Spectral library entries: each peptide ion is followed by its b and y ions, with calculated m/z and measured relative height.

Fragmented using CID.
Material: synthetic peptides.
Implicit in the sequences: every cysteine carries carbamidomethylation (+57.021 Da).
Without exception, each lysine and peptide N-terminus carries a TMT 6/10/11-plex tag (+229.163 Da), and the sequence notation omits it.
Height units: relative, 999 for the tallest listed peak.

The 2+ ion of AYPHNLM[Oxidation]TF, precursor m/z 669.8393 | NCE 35
267.134 10 y2+;
301.207 50 b1+;
349.695 60 b4++;
406.716 290 b5++;
414.169 60 y3+;
463.258 440 b6++;
464.271 220 b2+;
519.739 10 y8++;
527.253 50 y4+;
536.776 999 b7++;
561.323 20 b3+;
587.300 310 b8++;
641.296 40 y5+;
698.382 230 b4+;
778.355 10 y6+;
812.425 160 b5+;
875.408 110 y7+;
925.509 250 b6+;
1038.471 10 y8+;
1072.545 10 b7+

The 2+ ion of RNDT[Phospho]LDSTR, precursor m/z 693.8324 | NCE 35
276.167 30 y2+;
363.199 270 y3+;
386.271 60 b1+;
455.223 10 b5++;
478.226 50 y4+;
500.314 60 b2+;
501.200 10 y8++;
591.310 100 y5+;
606.777 40 b8++;
615.341 999 b3+;
772.324 290 y6+;
887.351 60 y7+;
909.439 10 b5+;
1001.394 50 y8+;
1024.466 250 b6+

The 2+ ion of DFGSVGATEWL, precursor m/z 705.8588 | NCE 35
318.181 298 y2+;
345.197 43 b1+;
447.224 43 y3+;
492.266 64 b2+;
548.271 234 y4+;
549.287 106 b3+;
619.309 64 y5+;
636.319 106 b4+;
676.330 255 y6+;
735.387 319 b5+;
775.398 64 y7+;
792.409 64 b6+;
862.430 21 y8+;
863.446 319 b7+;
919.452 21 y9+;
964.494 191 b8+;
1066.520 21 y10+;
1093.536 999 b9+

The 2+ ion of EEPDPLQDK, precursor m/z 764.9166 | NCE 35
359.213 100 b1+;
376.276 250 y1+;
488.255 240 b2+;
491.303 50 y2+;
585.308 10 b3+;
619.361 50 y3+;
700.335 959 b4+;
732.445 20 y4+;
829.498 999 y5+;
910.472 30 b6+;
944.525 10 y6+;
1038.531 30 b7+;
1041.578 260 y7+;
1153.557 280 b8+;
1170.620 30 y8+

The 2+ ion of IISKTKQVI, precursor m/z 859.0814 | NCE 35
343.254 160 b1+;
456.338 110 b2+;
501.342 110 b5++;
543.370 40 b3+;
631.416 100 y7++;
679.971 460 b6++;
687.958 260 y8++;
716.487 120 y4+;
744.000 999 b7++;
793.534 869 b8++;
817.534 160 y5+;
900.628 100 b4+;
1001.676 60 b5+;
1174.792 70 y6+;
1261.824 270 y7+;
1358.934 20 b6+;
1374.908 250 y8+

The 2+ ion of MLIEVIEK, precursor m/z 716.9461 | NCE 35
359.239 70 y4++;
361.211 220 b1+;
376.276 170 y1+;
474.295 320 b2+;
505.318 190 y2+;
587.379 999 b3+;
618.402 290 y3+;
815.490 270 b5+;
846.513 350 y5+;
928.574 140 b6+;
959.597 270 y6+;
1057.616 120 b7+;
1072.682 200 y7+